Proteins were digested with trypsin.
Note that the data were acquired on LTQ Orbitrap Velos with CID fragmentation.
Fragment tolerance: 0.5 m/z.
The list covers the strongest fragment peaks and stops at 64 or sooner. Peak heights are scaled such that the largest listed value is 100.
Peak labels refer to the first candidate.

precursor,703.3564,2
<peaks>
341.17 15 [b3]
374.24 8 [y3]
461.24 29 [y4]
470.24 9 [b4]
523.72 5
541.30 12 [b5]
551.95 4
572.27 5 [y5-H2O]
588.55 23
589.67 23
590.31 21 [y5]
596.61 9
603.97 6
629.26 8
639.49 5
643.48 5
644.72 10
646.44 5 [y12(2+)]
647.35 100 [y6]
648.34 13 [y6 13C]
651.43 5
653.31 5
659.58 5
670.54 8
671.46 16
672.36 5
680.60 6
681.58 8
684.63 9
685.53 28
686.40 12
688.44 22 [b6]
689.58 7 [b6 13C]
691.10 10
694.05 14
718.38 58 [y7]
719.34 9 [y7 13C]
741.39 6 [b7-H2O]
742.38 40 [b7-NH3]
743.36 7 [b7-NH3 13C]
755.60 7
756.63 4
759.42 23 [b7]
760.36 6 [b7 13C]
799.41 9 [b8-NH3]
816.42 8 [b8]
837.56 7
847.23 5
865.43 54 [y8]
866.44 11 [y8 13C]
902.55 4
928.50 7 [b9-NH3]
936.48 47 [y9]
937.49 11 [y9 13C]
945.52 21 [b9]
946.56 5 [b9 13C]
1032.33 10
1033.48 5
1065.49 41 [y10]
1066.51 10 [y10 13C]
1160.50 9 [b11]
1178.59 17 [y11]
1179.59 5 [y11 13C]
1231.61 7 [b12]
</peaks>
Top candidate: NLLEAFAGESQAR
Confidence: secure
PTMs: none
Monoisotopic mass: 1404.6997 Da
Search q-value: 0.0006
Observed mass: 1404.698 Da
Order not shown by the fragments: none